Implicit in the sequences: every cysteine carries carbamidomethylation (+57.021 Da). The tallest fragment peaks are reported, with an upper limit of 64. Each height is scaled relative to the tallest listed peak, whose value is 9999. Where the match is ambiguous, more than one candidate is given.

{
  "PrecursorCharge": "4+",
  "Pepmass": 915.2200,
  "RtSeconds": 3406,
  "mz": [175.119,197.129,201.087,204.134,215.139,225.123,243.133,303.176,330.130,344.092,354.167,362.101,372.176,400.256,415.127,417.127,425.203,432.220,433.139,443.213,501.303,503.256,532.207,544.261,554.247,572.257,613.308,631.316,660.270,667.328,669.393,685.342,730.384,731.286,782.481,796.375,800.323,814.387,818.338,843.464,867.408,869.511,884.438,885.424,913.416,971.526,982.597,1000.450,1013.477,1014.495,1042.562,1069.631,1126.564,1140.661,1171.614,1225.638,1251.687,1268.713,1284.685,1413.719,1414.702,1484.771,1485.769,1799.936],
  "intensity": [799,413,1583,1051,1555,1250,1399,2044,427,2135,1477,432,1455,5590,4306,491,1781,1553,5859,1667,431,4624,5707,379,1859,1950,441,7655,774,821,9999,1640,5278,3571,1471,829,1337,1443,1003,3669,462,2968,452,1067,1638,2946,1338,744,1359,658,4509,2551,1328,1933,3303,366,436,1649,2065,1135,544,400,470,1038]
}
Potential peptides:
1) EVTRKSAPSSPTLDCEKMDSAVQASLSLPATPVGK (highly likely, 90%)
Chemical formula: C154H261N43O55S2
Protein match: Nuclear distribution protein nudE-like 1 (NDEL1, Q9GZM8)
Taxon: Homo sapiens
Precursor neutral mass: 3656.851 Da
Labelled peaks:
m/z 669.393: y7
m/z 400.256: y4
m/z 869.511: y9
m/z 1069.631: y11
m/z 1140.661: y12
m/z 1268.713: y13
m/z 782.481: y8
m/z 982.597: y10
m/z 204.134: y2
m/z 1251.687: y13-NH3
m/z 501.303: y5

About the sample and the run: In terms of species, the sample is from Homo sapiens. The peptide ions were fragmented by HCD.